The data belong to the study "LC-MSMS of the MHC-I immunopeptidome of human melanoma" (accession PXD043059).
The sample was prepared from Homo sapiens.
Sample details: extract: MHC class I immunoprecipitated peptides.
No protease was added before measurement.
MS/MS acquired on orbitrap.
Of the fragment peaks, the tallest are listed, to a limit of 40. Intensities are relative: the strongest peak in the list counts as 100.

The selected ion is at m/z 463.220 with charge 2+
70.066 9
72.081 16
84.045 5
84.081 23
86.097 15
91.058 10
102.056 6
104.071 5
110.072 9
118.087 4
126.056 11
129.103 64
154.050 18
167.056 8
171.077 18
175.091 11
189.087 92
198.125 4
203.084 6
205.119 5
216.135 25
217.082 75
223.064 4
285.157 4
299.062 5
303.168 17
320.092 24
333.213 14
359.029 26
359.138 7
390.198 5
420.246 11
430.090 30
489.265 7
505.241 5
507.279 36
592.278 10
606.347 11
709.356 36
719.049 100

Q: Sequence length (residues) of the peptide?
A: 9 residues in total.

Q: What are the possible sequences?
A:
- SECVSSKSV (99%)

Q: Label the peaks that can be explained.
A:
- Imm-V, 72.081
- Imm-E-H2O, 84.045
- Imm-K-NH3, 84.081
- Imm-E, 102.056
- y1, 118.087
- internal CV-CO, 175.091
- a2, 189.087
- internal SK-H2O, 198.125
- internal CV, 203.084
- y2, 205.119
- internal SK, 216.135
- b2, 217.082
- internal SSK-H2O, 285.157
- internal SSK, 303.168
- b3, 320.092
- y3, 333.213
- internal SSKS, 390.198
- y4, 420.246
- y5-H2O, 489.265
- y5, 507.279
- y6, 606.347
- y7, 709.356

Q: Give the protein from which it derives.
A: Probable JmjC domain-containing histone demethylation protein 2C (JMJD1C, Q15652), residues 1430 to 1438.

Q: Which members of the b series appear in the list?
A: b2 and b3.

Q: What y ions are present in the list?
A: y1, y2, y3, y4, y5, y6 and y7.

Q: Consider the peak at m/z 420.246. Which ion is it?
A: What appears at m/z 420.246 is y4, namely the last 4 residues (SKSV), charge 1+.